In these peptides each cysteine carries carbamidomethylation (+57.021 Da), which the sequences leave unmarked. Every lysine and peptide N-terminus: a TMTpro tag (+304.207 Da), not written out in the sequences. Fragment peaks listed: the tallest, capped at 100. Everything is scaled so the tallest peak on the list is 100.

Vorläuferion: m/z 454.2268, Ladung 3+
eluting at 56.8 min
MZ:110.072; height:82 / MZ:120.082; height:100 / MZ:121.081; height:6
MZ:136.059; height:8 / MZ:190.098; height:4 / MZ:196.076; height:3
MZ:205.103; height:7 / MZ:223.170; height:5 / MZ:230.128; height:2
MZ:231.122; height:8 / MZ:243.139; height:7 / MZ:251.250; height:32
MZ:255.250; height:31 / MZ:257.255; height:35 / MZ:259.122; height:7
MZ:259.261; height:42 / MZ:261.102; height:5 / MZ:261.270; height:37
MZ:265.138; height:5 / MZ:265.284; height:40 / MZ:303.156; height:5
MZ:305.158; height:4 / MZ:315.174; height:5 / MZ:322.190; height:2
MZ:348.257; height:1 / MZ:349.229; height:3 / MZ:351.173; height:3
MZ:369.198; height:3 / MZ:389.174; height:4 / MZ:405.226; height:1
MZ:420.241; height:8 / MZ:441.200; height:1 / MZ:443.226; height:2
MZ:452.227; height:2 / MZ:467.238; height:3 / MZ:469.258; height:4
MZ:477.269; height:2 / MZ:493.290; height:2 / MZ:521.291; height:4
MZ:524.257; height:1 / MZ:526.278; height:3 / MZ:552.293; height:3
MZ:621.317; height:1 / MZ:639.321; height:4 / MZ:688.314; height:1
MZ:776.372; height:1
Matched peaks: 110.072 is H immonium, 120.082 is F immonium, 305.158 is y2-NH3, 322.190 is y2, 420.241 is b1, 452.227 is y3-NH3, 469.258 is y3, 493.290 is a2, 521.291 is b2, 552.293 is y4-CH4SO, 639.321 is y5-CH4SO
First choice: DTHSM[Oxidation]FFR, 0.90
Elemental formula: C54[13C]7H90N14[15N]2O17S
Error: +1.4 ppm
Intensity explained: 40%
Backbone bonds with an ion: 4 of 7
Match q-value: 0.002

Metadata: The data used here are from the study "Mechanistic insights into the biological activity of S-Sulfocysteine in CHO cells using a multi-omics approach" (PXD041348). The sample comes from Cricetulus griseus. Sample conditions: run type: fraction series; strain: CHO-K1 GS; material: cells; extract: tryptic peptides, high pH reversed-phase fraction; fraction: fraction 3. Digestion was done with trypsin. The peptides were measured on timsTOF Pro.